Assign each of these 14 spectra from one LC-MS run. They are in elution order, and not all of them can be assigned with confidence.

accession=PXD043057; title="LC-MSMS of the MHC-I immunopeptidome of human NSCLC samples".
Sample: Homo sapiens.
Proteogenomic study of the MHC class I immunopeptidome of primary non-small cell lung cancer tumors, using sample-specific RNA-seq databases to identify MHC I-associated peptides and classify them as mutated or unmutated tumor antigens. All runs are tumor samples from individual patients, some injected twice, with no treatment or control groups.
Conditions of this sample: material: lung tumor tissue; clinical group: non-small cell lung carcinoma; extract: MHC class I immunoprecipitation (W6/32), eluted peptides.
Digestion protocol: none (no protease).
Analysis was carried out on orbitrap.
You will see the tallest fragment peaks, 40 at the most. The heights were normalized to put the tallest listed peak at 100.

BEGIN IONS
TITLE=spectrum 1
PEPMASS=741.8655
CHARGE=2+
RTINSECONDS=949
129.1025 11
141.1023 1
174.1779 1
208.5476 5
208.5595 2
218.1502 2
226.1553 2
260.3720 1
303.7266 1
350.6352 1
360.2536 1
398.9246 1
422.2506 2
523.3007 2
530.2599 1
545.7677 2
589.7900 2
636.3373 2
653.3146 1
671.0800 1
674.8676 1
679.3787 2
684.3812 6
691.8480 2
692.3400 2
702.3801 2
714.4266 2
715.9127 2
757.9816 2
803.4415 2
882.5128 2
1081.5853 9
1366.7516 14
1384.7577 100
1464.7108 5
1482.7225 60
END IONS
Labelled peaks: nothing assigned
Potential peptides: no reliable match

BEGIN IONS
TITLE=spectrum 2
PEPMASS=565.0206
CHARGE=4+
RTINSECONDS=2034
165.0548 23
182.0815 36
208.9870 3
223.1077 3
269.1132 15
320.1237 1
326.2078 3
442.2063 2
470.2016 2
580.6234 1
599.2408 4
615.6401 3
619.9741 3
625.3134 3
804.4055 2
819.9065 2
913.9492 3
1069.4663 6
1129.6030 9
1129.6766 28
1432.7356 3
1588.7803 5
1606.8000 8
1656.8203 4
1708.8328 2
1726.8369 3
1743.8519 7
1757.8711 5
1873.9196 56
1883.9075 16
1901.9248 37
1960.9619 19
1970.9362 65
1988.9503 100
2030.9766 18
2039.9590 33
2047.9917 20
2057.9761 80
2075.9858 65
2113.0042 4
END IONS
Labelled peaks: 182.0815 = y(1); 269.1132 = y(2); 2113.0042 = y(18); 470.2016 = b(5); 599.2408 = b(6); 1069.4663 = b(10); 1901.9248 = b(17); 1988.9503 = b(18); 2075.9858 = b(19); 1883.9075 = b(17)-H2O; 1970.9362 = b(18)-H2O; 2057.9761 = b(19)-H2O; 442.2063 = a(5); 1873.9196 = a(17); 1960.9619 = a(18); 2047.9917 = a(19)
Potential peptides:
1. SGSTHEGREQLKSRNSFSSY - high

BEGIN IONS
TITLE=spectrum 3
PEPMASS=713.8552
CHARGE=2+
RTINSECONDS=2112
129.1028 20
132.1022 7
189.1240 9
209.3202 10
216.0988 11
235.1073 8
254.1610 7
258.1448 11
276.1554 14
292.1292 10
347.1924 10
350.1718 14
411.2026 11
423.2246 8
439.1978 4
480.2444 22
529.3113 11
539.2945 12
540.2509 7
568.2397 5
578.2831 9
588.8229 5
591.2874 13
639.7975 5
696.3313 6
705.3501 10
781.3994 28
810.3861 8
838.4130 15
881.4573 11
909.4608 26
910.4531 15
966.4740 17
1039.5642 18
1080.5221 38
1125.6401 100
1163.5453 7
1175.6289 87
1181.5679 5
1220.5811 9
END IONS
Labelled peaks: 132.1022 = y(1); 189.1240 = y(2); 347.1924 = y(4); 539.2945 = b(5); 781.3994 = b(8); 838.4130 = b(9); 909.4608 = b(10); 966.4740 = b(11); 1080.5221 = b(12); 1181.5679 = b(13); 591.2874 = b(13)²⁺; 411.2026 = b(9)-NH3²⁺; 1163.5453 = b(13)-H2O; 1220.5811 = b(14)-H2O; 639.7975 = b(15)-NH3²⁺; 881.4573 = a(10); 705.3501 = parent-NH3²⁺; 216.0988 = int TGG
Potential peptides:
1. GPREVGGQGAGNTGGL - very high

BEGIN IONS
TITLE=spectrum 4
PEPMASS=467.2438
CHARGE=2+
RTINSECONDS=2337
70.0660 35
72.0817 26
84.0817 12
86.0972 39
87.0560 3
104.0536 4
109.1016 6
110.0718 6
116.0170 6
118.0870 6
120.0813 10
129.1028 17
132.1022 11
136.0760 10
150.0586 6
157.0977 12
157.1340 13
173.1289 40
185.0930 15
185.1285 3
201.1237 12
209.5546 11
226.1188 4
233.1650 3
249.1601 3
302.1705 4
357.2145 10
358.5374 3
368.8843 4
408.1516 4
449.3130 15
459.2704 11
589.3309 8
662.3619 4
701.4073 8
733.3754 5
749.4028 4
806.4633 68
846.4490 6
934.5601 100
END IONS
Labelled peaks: 132.1022 = y(1); 357.2145 = y(3); 662.3619 = y(6); 749.4028 = y(7); 846.4490 = y(8); 185.0930 = b(2); 157.0977 = a(2); 70.0660 = imm. P; 86.0972 = imm. L/I; 110.0718 = imm. H
Potential peptides:
1. SPSPAHPQL - high

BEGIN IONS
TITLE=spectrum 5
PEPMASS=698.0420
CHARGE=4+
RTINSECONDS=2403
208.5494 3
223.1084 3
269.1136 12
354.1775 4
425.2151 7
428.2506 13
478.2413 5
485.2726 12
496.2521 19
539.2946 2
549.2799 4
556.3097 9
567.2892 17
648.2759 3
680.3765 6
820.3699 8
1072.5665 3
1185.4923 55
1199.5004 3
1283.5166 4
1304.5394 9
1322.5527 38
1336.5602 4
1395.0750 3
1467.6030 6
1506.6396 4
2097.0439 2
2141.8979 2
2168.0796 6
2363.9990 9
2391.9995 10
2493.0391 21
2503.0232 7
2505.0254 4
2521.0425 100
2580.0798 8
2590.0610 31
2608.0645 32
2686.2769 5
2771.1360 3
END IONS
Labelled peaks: 269.1136 = y(2); 1283.5166 = y(11); 1467.6030 = y(13); 820.3699 = b(7); 1185.4923 = b(10); 1322.5527 = b(11); 1506.6396 = b(13); 2141.8979 = b(19); 2391.9995 = b(21); 2521.0425 = b(22); 2608.0645 = b(23); 1304.5394 = b(23)²⁺; 2503.0232 = b(22)-H2O; 2590.0610 = b(23)-H2O; 2363.9990 = a(21); 2493.0391 = a(22); 2580.0798 = a(23); 1395.0750 = parent²⁺
Potential peptides:
1. GYGRDRDYSDHPSGGSYRDSYESY - high

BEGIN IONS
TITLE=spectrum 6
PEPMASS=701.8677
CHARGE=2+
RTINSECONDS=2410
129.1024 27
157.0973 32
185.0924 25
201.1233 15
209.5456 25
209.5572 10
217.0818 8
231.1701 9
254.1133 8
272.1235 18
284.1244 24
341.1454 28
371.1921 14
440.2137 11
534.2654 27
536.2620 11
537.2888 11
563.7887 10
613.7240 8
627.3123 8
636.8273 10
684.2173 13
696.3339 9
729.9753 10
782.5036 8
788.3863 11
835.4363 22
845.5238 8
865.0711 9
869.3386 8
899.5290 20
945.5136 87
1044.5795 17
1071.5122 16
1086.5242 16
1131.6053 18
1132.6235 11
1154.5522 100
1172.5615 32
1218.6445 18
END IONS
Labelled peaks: 231.1701 = y(2); 945.5136 = y(8); 1044.5795 = y(9); 1131.6053 = y(10); 1218.6445 = y(11); 185.0924 = b(2); 272.1235 = b(3); 1071.5122 = b(10); 536.2620 = b(10)²⁺; 1172.5615 = b(11); 254.1133 = b(3)-H2O; 341.1454 = b(4)-H2O; 440.2137 = b(5)-H2O; 1154.5522 = b(11)-H2O; 627.3123 = b(12)-H2O²⁺; 157.0973 = a(2); 201.1233 = int TV; 371.1921 = int PSSV
Potential peptides:
1. SPSSVNSRQQTVL - very high

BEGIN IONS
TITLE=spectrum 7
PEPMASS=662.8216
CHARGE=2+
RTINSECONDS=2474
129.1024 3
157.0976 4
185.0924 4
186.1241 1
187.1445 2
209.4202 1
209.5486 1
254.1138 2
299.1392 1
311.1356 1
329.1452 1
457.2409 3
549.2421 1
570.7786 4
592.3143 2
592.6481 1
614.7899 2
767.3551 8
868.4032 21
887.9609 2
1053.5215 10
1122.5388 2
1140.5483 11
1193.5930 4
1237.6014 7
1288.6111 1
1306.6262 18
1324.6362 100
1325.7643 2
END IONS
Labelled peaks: 767.3551 = y(7); 868.4032 = y(8); 1053.5215 = y(10); 1140.5483 = y(11); 570.7786 = y(11)²⁺; 1237.6014 = y(12); 185.0924 = b(2); 329.1452 = b(4); 457.2409 = b(5); 1122.5388 = y(11)-H2O; 254.1138 = b(3)-H2O; 311.1356 = b(4)-H2O; 157.0976 = a(2); 1324.6362 = parent
Potential peptides:
1. SPSGKTGTCRISM - very high

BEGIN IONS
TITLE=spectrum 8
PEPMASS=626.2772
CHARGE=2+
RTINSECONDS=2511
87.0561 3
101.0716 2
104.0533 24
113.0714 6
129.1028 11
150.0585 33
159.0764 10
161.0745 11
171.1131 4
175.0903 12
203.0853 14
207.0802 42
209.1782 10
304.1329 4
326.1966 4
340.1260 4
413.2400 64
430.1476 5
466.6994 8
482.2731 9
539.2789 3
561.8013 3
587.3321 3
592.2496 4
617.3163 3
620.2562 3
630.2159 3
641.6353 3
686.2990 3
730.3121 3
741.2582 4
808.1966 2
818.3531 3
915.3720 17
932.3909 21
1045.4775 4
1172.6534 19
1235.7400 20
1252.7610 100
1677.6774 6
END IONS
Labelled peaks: 150.0585 = y(1); 207.0802 = y(2); 203.0853 = b(2); 304.1329 = b(3); 818.3531 = b(8); 932.3909 = b(9); 1045.4775 = b(10); 686.2990 = b(7)-H2O; 915.3720 = b(9)-NH3; 175.0903 = a(2); 87.0561 = imm. N; 101.0716 = imm. Q; 104.0533 = imm. M
Potential peptides:
1. MATSGQQNNIGM - very high

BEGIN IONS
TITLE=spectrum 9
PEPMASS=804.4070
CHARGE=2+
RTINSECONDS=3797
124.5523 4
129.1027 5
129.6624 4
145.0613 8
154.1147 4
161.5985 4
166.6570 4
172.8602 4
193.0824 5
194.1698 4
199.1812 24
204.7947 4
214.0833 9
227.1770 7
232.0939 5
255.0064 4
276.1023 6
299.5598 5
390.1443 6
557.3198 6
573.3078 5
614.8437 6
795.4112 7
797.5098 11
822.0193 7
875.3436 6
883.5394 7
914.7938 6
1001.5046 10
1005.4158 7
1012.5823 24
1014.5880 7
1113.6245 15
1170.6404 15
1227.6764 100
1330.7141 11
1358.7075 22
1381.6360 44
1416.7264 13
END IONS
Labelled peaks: 193.0824 = y(2); 1381.6360 = y(14); 227.1770 = b(2); 883.5394 = b(8); 1012.5823 = b(9); 1113.6245 = b(10); 557.3198 = b(10)²⁺; 1170.6404 = b(11); 1227.6764 = b(12); 1358.7075 = b(13); 232.0939 = y(3)-H2O; 199.1812 = a(2); 1330.7141 = a(13); 795.4112 = parent-H2O²⁺; 145.0613 = int GS; 276.1023 = int MGS
Potential peptides:
1. LINVRLSSETGGMGSS - very high

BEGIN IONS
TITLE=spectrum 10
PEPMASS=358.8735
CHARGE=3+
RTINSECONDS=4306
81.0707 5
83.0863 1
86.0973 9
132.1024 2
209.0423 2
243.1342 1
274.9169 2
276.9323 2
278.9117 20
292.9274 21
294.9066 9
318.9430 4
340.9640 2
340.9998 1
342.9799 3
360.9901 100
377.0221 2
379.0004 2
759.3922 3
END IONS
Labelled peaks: nothing assigned
Potential peptides: no confident match

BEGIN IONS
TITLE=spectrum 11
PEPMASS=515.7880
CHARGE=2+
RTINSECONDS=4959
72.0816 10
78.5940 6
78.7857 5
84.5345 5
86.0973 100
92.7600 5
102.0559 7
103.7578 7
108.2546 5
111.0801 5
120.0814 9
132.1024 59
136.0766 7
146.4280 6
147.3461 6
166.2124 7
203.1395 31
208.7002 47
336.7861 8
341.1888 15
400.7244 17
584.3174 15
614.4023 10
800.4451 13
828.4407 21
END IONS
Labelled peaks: 132.1024 = y(1); 203.1395 = y(2); 584.3174 = b(6); 828.4407 = b(8); 800.4451 = a(8); 72.0816 = imm. V; 86.0973 = imm. L/I; 120.0814 = imm. F
Potential peptides:
1. SPRSVGPFAL - high

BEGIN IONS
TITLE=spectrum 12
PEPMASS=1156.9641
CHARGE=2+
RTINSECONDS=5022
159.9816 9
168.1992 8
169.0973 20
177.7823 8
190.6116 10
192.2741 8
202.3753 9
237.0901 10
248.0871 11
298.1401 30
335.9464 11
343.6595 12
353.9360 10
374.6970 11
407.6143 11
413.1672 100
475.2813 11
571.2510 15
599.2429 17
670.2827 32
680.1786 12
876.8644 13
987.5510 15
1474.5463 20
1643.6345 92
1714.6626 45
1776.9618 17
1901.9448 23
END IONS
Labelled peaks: 248.0871 = y(2); 1643.6345 = y(14); 1714.6626 = y(15); 169.0973 = b(2); 298.1401 = b(3); 413.1672 = b(4); 599.2429 = b(5); 670.2827 = b(6); 571.2510 = a(5)
Potential peptides:
1. PAEDWAGLDEDEDAHVWEDN - high

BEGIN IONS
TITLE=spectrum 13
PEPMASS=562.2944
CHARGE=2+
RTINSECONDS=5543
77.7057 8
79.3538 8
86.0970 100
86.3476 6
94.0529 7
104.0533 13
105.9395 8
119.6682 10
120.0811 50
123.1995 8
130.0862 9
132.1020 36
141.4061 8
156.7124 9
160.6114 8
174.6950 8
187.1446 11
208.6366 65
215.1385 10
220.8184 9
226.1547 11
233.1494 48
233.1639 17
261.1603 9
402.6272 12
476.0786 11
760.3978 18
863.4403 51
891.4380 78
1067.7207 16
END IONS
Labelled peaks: 132.1020 = y(1); 233.1494 = y(2); 261.1603 = b(2); 760.3978 = b(6); 891.4380 = b(7); 215.1385 = y(2)-H2O; 233.1639 = a(2); 863.4403 = a(7); 86.0970 = imm. L/I; 104.0533 = imm. M; 120.0811 = imm. F
Potential peptides:
1. FLDRDLMTL - high

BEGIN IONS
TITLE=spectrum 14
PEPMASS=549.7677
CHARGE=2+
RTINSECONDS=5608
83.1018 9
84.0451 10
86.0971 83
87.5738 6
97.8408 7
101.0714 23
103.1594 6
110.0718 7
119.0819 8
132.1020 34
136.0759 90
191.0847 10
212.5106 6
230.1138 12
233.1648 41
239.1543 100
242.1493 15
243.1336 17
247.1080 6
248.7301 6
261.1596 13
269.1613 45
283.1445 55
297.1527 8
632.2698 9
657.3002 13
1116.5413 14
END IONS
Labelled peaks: nothing assigned
Potential peptides: not identified